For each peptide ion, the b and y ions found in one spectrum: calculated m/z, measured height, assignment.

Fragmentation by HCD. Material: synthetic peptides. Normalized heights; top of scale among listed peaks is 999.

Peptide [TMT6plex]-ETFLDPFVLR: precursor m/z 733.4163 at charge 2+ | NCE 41
- 631.393 <999> = y5
- 835.440 <370> = b5
- 175.119 <320> = y1
- 359.213 <190> = b1
- 607.329 <180> = b3
- 460.260 <140> = b2
- 720.413 <80> = b4
- 288.203 <50> = y2
- 387.271 <20> = y3
- 1079.561 <20> = b7
- 534.340 <10> = y4
- 932.493 <10> = b6
- 1107.620 <10> = y9

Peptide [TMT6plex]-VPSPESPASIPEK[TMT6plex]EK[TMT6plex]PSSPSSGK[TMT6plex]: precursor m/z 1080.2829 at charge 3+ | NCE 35
- 329.239 <999> = b1
- 1023.096 <619> = y13(2+)
- 1455.805 <619> = y22(2+)
- 975.531 <450> = y8
- 1207.199 <280> = y17(2+)
- 1363.763 <230> = y20(2+)
- 704.414 <200> = y5
- 1250.715 <160> = y18(2+)
- 513.323 <150> = b3
- 1132.659 <140> = b15(2+)
- 826.451 <120> = b6
- 910.048 <120> = y11(2+)
- 1081.573 <100> = b9
- 1194.657 <100> = b10
- 1332.789 <100> = y9
- 666.898 <90> = y9(2+)
- 739.419 <90> = b5
- 1123.154 <80> = y15(2+)
- 791.446 <70> = y6
- 433.297 <50> = y2
- 376.276 <40> = y1
- 878.478 <40> = y7
- 954.030 <40> = b14(2+)
- 1407.279 <40> = y21(2+)
- 520.329 <30> = y3
- 889.509 <30> = b13(2+)
- 994.541 <30> = b8
- 1158.672 <30> = y16(2+)
- 1461.831 <30> = y10
- 426.291 <20> = b2
- 731.419 <20> = y10(2+)
- 1268.217 <20> = b18(2+)
- 1315.236 <20> = y19(2+)
- 1420.752 <20> = b12
- 607.361 <10> = y4
- 1224.701 <10> = b17(2+)
- 1432.286 <10> = b22(2+)

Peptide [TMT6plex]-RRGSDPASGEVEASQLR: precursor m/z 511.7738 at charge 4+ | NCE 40
- 401.230 <999> = b5(2+)
- 621.823 <589> = b10(2+)
- 574.331 <509> = y5
- 703.373 <370> = y6
- 503.294 <340> = y4
- 401.725 <320> = y7(2+)
- 622.318 <310> = y12(2+)
- 557.302 <240> = b9(2+)
- 175.119 <180> = y1
- 801.453 <170> = b5
- 802.442 <110> = y7
- 288.203 <100> = y2
- 416.262 <90> = y3
- 267.822 <80> = b5(3+)
- 485.275 <70> = b7(2+)
- 671.357 <40> = b11(2+)
- 735.879 <40> = b12(2+)
- 343.717 <30> = b4(2+)
- 414.884 <30> = b10(3+)
- 528.791 <30> = b8(2+)
- 323.852 <20> = b7(3+)
- 449.756 <20> = b6(2+)
- 300.173 <10> = b6(3+)
- 371.870 <10> = b9(3+)
- 386.271 <10> = b1

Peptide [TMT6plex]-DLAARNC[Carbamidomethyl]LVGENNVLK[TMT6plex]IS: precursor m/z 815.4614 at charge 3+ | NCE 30
- 828.920 <999> = b13(2+)
- 689.476 <800> = y4
- 878.454 <750> = b14(2+)
- 621.845 <650> = b9(2+)
- 576.392 <600> = y3
- 714.877 <600> = b11(2+)
- 345.197 <500> = b1
- 1143.614 <450> = b8
- 1202.694 <450> = y9
- 1050.594 <425> = y17(2+)
- 771.898 <400> = b12(2+)
- 934.996 <375> = b15(2+)
- 572.311 <300> = b8(2+)
- 458.281 <250> = b2
- 788.544 <250> = y5
- 1016.630 <200> = y7
- 378.732 <175> = b5(2+)
- 435.753 <175> = b6(2+)
- 529.318 <175> = b3
- 650.356 <175> = b10(2+)
- 1242.683 <175> = b9
- 515.769 <125> = b7(2+)
- 902.587 <125> = y6
- 958.533 <125> = y15(2+)
- 600.355 <100> = b4
- 994.051 <100> = y16(2+)

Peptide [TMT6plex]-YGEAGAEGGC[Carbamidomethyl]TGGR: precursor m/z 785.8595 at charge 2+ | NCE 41
- 664.283 <999> = y7
- 579.298 <819> = b3
- 1178.485 <809> = y13
- 992.421 <789> = y11
- 707.356 <599> = b5
- 778.393 <599> = b6
- 907.436 <519> = b7
- 921.384 <450> = y10
- 393.234 <430> = b1
- 650.335 <360> = b4
- 1021.479 <350> = b9
- 175.119 <320> = y1
- 450.255 <260> = b2
- 964.457 <240> = b8
- 793.326 <200> = y8
- 390.210 <160> = y4
- 864.363 <160> = y9
- 289.162 <150> = y3
- 1121.464 <140> = y12
- 607.262 <110> = y6
- 1181.509 <100> = b10
- 232.140 <60> = y2
- 550.240 <60> = y5
- 1282.557 <40> = b11
- 1339.579 <30> = b12

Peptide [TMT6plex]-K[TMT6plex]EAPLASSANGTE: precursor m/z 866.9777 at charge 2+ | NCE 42
- 534.845 <999> = b6(2+)
- 716.471 <732> = b2
- 578.361 <633> = b7(2+)
- 787.508 <563> = b3
- 587.428 <507> = b1
- 148.060 <338> = y1
- 621.877 <239> = b8(2+)
- 997.645 <225> = b5
- 249.108 <183> = y2
- 1068.682 <141> = b6
- 884.561 <127> = b4
- 1155.714 <70> = b7
- 714.417 <56> = b10(2+)
- 657.395 <42> = b9(2+)
- 306.130 <28> = y3
- 1242.746 <28> = b8

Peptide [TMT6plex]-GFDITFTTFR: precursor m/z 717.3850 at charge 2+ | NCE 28
- 549.287 <999> = b3
- 885.483 <749> = y7
- 175.119 <310> = y1
- 763.419 <180> = b5
- 662.371 <120> = b4
- 910.487 <110> = b6
- 1011.535 <110> = b7
- 287.192 <100> = b1
- 434.260 <70> = b2
- 1000.510 <70> = y8
- 1259.651 <70> = b9
- 1112.583 <60> = b8
- 671.351 <50> = y5
- 1147.578 <50> = y9
- 322.187 <30> = y2
- 524.283 <30> = y4

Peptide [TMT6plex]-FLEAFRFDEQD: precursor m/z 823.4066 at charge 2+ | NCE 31
- 628.337 <999> = b8(2+)
- 756.888 <559> = b10(2+)
- 692.859 <380> = b9(2+)
- 377.239 <220> = b1
- 619.365 <200> = b3
- 1027.448 <180> = y8
- 490.323 <170> = b2
- 1269.575 <170> = y10
- 1156.491 <140> = y9
- 690.402 <120> = b4
- 497.290 <110> = b6(2+)
- 837.471 <100> = b5
- 262.103 <50> = y2

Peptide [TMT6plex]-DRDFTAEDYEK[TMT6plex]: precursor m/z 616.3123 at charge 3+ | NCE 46
- 376.276 <999> = y1
- 308.666 <935> = b3(2+)
- 590.278 <725> = b8(2+)
- 505.318 <709> = y2
- 668.382 <467> = y3
- 345.197 <403> = b1
- 251.153 <290> = b2(2+)
- 1179.548 <274> = b8
- 532.764 <258> = b7(2+)
- 783.409 <226> = y4
- 616.325 <193> = b3
- 432.724 <161> = b5(2+)
- 501.298 <129> = b2
- 1064.521 <129> = b7
- 468.243 <113> = b6(2+)
- 382.200 <97> = b4(2+)
- 912.451 <97> = y5
- 864.441 <81> = b5
- 983.488 <81> = y6
- 935.478 <64> = b6
- 736.331 <48> = b10(2+)

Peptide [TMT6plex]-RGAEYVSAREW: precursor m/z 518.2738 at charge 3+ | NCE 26
- 322.190 <999> = b4(2+)
- 648.310 <829> = y5
- 453.256 <529> = b6(2+)
- 403.722 <320> = b5(2+)
- 910.442 <300> = y7
- 747.378 <280> = y6
- 496.772 <230> = b7(2+)
- 205.097 <170> = y1
- 561.278 <150> = y4
- 532.290 <140> = b8(2+)
- 674.862 <70> = b10(2+)
- 806.436 <70> = b5
- 193.639 <60> = b1(2+)
- 643.372 <60> = b4
- 222.150 <50> = b2(2+)
- 257.669 <50> = b3(2+)
- 324.659 <50> = y5(2+)
- 610.341 <50> = b9(2+)
- 490.241 <40> = y3
- 374.193 <30> = y6(2+)
- 1110.521 <30> = y9
- 334.140 <20> = y2
- 1039.484 <20> = y8
- 1167.543 <20> = y10

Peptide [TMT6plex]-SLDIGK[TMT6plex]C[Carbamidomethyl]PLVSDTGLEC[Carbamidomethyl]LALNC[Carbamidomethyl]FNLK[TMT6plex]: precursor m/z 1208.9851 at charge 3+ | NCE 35
- 545.313 <999> = b3
- 376.276 <959> = y1
- 1024.545 <659> = y6
- 721.926 <549> = b9(2+)
- 872.489 <539> = b12(2+)
- 603.403 <480> = y3
- 771.460 <460> = b10(2+)
- 1208.666 <450> = y8
- 910.502 <440> = y5
- 1137.629 <430> = y7
- 489.360 <370> = y2
- 750.471 <340> = y4
- 616.857 <290> = b7(2+)
- 951.524 <260> = b14(2+)
- 317.202 <240> = b1
- 430.286 <210> = b2
- 658.397 <170> = b4
- 1008.066 <170> = b15(2+)
- 665.384 <130> = b8(2+)
- 1321.750 <130> = y9
- 536.842 <120> = b6(2+)
- 1152.603 <110> = b17(2+)
- 1481.781 <110> = y10
- 1232.707 <100> = b7
- 814.976 <90> = b11(2+)
- 1244.663 <90> = b19(2+)
- 715.419 <80> = b5
- 923.013 <70> = b13(2+)
- 1743.972 <60> = b12
- 1148.598 <50> = y18(2+)

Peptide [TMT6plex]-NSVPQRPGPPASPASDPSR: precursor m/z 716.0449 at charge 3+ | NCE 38
- 359.204 <999> = y3
- 175.119 <340> = y1
- 431.245 <290> = b2
- 530.314 <290> = b3
- 344.213 <120> = b1
- 894.466 <100> = b16(2+)
- 1235.601 <50> = y13
- 709.391 <40> = b12(2+)
- 729.353 <40> = y7
- 984.474 <40> = y10
- 262.151 <30> = y2
- 533.304 <30> = b8(2+)
- 755.425 <30> = b5
- 456.267 <20> = b6(2+)
- 665.875 <20> = b11(2+)
- 816.385 <20> = y8
- 1081.527 <20> = y11
- 541.267 <10> = y11(2+)
- 581.830 <10> = b9(2+)
- 793.436 <10> = b14(2+)
- 808.911 <10> = y16(2+)
- 887.422 <10> = y9
- 1138.549 <10> = y12

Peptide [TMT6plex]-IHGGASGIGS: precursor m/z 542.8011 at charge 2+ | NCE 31
- 405.227 <999> = b7(2+)
- 809.447 <300> = b7
- 490.280 <230> = b9(2+)
- 461.769 <190> = b8(2+)
- 333.200 <120> = b5(2+)
- 376.716 <120> = b6(2+)
- 922.531 <80> = b8
- 163.071 <70> = y2
- 665.393 <70> = b5
- 480.313 <50> = b2
- 752.425 <50> = b6
- 594.356 <30> = b4
- 106.050 <20> = y1
- 276.155 <20> = y3
- 343.254 <20> = b1
- 537.335 <20> = b3

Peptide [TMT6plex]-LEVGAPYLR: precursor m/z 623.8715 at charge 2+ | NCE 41
- 699.424 <999> = b5
- 175.119 <949> = y1
- 628.387 <779> = b4
- 472.297 <609> = b2
- 343.254 <340> = b1
- 775.446 <320> = y7
- 904.489 <210> = y8
- 548.319 <200> = y4
- 571.365 <200> = b3
- 676.378 <190> = y6
- 959.540 <110> = b7
- 288.203 <100> = y2
- 619.356 <60> = y5
- 796.477 <60> = b6
- 451.266 <20> = y3